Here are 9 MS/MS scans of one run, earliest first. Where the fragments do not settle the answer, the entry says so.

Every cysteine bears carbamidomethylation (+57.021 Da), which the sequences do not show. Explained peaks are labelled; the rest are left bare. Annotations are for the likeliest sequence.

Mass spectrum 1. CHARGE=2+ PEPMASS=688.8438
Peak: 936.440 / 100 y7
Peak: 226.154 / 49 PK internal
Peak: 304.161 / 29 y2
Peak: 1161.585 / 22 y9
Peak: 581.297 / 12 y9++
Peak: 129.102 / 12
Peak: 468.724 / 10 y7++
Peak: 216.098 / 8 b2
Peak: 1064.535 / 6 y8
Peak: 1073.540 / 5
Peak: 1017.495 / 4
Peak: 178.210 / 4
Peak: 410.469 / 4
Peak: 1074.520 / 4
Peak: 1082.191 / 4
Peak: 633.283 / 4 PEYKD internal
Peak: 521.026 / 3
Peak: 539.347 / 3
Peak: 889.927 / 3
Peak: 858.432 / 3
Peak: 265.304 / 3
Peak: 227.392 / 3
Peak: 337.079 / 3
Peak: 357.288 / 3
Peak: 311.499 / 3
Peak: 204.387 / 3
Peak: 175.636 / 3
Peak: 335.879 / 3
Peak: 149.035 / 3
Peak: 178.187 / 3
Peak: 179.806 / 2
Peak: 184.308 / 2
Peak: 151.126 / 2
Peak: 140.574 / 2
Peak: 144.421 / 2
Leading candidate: TNPKPEYKDER
Estimated probability: 0.90
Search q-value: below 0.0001 | Taxon: Flavobacterium johnsoniae

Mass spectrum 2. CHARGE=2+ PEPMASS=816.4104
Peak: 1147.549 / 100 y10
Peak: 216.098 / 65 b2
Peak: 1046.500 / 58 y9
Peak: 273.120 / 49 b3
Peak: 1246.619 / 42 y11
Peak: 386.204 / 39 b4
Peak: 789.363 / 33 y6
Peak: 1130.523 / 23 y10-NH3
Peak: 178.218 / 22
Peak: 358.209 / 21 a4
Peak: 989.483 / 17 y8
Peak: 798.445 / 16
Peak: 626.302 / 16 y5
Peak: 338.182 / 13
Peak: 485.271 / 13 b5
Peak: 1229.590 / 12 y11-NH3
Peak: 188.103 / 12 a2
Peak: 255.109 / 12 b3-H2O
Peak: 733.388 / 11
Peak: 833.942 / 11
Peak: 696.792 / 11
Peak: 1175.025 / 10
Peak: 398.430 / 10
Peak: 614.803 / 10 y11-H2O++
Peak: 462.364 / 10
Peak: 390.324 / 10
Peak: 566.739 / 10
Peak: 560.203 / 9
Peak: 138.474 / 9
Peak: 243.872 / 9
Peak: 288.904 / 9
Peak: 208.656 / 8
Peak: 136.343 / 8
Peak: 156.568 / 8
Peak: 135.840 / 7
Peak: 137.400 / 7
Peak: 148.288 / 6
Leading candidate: NTGLVTGSIYNNNHK
Estimated probability: 0.99
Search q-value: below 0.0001 | Taxon: Flavobacterium johnsoniae

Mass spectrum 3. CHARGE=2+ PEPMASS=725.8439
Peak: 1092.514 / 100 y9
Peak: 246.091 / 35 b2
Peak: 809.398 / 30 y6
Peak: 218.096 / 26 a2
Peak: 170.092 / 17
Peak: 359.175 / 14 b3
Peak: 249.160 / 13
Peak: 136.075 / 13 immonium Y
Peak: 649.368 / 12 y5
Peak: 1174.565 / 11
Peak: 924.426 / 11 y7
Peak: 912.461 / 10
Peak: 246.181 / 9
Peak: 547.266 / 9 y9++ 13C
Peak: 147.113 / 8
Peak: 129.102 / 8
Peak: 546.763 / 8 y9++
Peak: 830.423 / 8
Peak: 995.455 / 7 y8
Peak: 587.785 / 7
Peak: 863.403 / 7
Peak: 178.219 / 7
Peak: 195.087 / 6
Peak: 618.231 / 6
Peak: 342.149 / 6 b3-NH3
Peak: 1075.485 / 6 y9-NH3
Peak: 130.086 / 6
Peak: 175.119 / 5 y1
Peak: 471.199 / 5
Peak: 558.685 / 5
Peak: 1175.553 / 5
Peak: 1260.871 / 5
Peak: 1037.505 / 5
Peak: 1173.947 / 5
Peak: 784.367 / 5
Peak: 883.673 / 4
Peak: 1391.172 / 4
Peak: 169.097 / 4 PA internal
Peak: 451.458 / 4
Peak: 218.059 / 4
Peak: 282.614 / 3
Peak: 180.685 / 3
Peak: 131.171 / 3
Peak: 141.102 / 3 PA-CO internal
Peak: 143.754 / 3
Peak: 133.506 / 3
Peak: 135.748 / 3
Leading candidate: NMIPADCPYTIR
Estimated probability: 0.99
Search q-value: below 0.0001 | Taxon: Flavobacterium johnsoniae

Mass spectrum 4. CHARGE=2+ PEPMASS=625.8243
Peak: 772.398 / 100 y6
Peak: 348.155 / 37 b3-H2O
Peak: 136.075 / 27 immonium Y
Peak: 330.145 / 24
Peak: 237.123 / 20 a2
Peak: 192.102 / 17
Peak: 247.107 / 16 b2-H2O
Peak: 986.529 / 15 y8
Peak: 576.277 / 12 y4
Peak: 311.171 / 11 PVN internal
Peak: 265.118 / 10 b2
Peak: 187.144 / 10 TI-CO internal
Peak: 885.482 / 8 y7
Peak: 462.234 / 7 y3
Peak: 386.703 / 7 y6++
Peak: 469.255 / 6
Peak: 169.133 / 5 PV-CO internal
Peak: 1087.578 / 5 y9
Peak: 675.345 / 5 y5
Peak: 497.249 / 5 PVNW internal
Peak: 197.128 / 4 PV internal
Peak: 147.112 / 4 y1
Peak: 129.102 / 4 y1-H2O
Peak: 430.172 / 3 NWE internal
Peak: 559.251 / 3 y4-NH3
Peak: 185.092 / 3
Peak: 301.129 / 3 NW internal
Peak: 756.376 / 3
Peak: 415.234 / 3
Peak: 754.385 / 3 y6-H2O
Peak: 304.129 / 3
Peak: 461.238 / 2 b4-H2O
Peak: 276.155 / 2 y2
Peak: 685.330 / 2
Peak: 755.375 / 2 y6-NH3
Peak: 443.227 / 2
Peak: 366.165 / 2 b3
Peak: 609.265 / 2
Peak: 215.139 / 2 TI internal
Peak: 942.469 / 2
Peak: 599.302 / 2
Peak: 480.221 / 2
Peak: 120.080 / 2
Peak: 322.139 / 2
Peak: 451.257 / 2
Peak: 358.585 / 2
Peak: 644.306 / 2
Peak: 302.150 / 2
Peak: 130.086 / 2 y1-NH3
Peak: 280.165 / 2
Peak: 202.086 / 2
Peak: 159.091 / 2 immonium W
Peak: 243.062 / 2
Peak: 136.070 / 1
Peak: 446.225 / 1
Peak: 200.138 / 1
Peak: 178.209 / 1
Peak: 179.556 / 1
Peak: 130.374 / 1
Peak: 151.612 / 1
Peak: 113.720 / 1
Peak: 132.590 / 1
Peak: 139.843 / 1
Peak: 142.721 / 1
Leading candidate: YTTIPVNWEK
Estimated probability: 0.99
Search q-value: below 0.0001 | Taxon: Flavobacterium johnsoniae

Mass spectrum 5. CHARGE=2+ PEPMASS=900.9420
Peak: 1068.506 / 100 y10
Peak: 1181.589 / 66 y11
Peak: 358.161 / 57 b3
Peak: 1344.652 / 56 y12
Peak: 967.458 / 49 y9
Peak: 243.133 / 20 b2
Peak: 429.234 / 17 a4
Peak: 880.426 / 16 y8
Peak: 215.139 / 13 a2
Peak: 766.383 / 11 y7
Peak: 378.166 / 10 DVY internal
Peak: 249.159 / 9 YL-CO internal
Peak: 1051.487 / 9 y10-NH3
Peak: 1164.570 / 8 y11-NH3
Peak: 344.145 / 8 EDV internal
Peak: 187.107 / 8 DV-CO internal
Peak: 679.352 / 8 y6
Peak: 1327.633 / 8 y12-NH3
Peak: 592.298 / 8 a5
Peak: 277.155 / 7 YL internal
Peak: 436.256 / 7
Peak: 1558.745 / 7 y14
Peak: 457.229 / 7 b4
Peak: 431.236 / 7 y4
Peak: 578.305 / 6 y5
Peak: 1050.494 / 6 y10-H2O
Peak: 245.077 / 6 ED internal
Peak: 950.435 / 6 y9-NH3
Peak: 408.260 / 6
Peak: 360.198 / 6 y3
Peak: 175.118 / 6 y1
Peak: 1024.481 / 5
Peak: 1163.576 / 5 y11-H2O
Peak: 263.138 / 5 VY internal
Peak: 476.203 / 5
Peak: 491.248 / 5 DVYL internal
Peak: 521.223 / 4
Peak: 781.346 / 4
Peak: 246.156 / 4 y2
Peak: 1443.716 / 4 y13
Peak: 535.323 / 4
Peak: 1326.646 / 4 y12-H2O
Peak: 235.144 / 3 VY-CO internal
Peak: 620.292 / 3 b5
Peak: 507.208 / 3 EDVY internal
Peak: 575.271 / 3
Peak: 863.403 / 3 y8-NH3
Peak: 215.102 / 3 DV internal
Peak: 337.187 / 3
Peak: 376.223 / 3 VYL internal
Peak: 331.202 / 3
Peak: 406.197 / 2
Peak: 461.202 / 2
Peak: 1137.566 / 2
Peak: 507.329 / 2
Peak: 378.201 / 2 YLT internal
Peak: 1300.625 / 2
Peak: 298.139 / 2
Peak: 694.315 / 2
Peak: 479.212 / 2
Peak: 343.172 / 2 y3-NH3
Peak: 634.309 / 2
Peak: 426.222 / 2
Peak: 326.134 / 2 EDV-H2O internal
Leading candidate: LEDVYLTSNSTFANAR
Estimated probability: 0.99
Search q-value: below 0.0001 | Taxon: Flavobacterium johnsoniae

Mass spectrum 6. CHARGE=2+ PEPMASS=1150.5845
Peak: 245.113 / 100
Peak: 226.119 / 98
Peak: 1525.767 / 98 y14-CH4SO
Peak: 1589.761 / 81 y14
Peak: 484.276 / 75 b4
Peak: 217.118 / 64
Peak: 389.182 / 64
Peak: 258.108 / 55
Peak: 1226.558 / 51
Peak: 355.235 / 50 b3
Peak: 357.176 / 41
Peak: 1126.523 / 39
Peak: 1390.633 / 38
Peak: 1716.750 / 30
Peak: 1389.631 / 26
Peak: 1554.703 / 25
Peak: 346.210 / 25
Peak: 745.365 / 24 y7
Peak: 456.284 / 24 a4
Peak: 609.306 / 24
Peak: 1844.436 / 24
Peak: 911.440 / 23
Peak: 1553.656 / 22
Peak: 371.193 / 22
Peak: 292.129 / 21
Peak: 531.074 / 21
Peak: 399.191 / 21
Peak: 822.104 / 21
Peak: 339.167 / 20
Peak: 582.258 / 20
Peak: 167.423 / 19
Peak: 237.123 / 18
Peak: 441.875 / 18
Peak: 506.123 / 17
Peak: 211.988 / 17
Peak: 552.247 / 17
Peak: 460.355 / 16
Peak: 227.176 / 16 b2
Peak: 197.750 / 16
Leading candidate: IIQEVQPDEIYNLGAM(ox)SHVK
Estimated probability: 0.90
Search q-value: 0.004 | Taxon: Flavobacterium johnsoniae

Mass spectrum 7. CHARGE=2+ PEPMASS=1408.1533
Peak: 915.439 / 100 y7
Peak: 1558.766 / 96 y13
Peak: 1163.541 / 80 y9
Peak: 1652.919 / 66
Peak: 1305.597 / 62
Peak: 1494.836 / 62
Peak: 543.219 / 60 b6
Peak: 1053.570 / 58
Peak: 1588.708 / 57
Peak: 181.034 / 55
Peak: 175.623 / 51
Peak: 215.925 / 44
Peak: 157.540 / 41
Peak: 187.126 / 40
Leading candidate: ANAGNDNIQEETPNALTFTHFYGYK
Estimated probability: 0.60

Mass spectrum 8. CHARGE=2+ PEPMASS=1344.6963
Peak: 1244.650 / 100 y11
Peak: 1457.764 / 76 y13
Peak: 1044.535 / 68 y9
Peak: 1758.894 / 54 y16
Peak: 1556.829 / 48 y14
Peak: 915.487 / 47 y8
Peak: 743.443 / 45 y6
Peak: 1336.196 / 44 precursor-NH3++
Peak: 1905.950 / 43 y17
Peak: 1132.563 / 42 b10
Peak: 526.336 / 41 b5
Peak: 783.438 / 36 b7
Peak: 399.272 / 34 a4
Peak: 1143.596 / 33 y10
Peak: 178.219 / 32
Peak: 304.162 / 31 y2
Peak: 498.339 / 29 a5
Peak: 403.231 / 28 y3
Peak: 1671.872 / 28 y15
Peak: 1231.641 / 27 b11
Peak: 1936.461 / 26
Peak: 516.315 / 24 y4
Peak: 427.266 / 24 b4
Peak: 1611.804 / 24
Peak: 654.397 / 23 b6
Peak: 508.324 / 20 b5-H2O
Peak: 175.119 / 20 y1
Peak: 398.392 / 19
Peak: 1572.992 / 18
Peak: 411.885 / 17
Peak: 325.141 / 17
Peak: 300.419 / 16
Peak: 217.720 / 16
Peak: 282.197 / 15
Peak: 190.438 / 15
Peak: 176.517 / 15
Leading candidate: KGQLVQEFSDVNVTVEGDQVLVER
Estimated probability: 0.99
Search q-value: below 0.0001 | Taxon: Flavobacterium johnsoniae

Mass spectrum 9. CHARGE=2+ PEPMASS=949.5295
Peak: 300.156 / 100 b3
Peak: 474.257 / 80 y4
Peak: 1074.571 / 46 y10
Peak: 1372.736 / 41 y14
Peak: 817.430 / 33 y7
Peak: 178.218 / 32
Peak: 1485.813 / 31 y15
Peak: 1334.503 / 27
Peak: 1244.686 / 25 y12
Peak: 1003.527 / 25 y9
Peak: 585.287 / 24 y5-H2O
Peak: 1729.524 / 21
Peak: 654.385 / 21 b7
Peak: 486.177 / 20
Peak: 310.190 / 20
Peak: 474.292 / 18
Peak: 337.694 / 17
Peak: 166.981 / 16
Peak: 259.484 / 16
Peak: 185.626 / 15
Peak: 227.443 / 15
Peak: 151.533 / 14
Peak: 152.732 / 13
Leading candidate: DAILLGAGIASVTLEPTEK
Estimated probability: 0.90
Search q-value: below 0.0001 | Taxon: Flavobacterium johnsoniae

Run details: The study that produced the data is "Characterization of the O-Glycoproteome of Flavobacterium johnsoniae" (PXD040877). organism=Flavobacterium johnsoniae UW101. Cells fractionated into membrane, soluble and culture fluid; SDS-PAGE, 12 gel bands excised, in-gel trypsin digestion; label-free LC-MS/MS on Orbitrap Fusion Lumos. Experimental condition: strain: UW101; extract: SDS-PAGE gel bands, trypsin digest. Proteolytic enzyme: trypsin. MS used: Orbitrap Fusion Lumos.